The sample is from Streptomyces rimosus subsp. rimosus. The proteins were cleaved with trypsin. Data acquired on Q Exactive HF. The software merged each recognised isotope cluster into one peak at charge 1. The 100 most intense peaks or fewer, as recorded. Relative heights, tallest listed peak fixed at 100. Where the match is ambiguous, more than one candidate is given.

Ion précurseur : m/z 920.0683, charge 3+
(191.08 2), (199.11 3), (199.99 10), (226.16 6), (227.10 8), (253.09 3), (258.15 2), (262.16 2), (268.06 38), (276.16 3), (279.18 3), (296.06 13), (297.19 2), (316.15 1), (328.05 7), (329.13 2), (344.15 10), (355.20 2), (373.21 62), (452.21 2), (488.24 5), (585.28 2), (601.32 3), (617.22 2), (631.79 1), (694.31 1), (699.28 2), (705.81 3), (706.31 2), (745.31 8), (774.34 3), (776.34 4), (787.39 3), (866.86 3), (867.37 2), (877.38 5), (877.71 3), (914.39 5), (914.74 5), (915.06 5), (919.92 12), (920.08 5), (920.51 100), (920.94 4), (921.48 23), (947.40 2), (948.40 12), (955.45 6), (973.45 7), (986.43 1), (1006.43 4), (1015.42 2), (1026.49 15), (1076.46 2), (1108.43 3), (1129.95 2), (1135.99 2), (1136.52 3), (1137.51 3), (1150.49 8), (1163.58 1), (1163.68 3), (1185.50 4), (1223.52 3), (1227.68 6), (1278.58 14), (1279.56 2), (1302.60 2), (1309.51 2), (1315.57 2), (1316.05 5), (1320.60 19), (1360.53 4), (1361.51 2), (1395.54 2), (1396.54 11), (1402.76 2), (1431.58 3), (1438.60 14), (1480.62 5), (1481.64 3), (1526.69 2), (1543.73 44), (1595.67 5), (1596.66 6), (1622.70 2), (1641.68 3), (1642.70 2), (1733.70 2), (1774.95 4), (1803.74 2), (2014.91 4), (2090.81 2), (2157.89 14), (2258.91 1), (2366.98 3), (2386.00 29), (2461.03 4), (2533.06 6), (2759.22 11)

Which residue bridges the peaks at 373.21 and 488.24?
For a gap of 115.03, the match is aspartate (D), with residue mass 115.03.

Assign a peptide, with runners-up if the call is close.
KPAC(cam)GAC(cam)PIAHDC(cam)PSYGEGELDPEK [0.99]

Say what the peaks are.
* 276.16 = y2 +EK
* 373.21 = y3 +P
* 488.24 = y4 +D
* 601.32 = y5 +L
* 787.39 = y7 +GE
* 973.45 = y9 +GE
* 1136.52 = y10 +Y
* 1320.60 = y12 +PS
* 1480.62 = y13 +C(cam)
* 1595.67 = y14 +D
* 866.86 = y15 2+ +H
* 1803.74 = y16 +A
* 2533.06 = y23
* 226.16 = b2 +KP
* 297.19 = b3 +A
* 585.28 = b6 +C(cam)GA
* 745.31 = b7 +C(cam)
* 955.45 = b9 +PI
* 1026.49 = b10 +A
* 1278.58 = b12 +HD
* 1438.60 = b13 +C(cam)
* 1622.70 = b15 +PS
* 2157.89 = b20
* 1135.99 = b21 2+ +L
* 2386.00 = b22 +D
* 258.15 = y2-H2O
* 355.20 = y3-H2O
* 1302.60 = y12-H2O
* 279.18 = b3-H2O
* 914.39 = parent-NH3 3+
* 199.11 = PE-CO internal
* 227.10 = PE internal
* 253.09 = HD internal
* 329.13 = PAC(cam) internal
* 617.22 = PAC(cam)GAC(cam) internal
* 867.37 = y15 2+ M+1
* 1596.66 = y14 M+1

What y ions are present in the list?
y2, y3, y4, y5, y7, y9, y10, y12, y13, y14, y15, y16 and y23.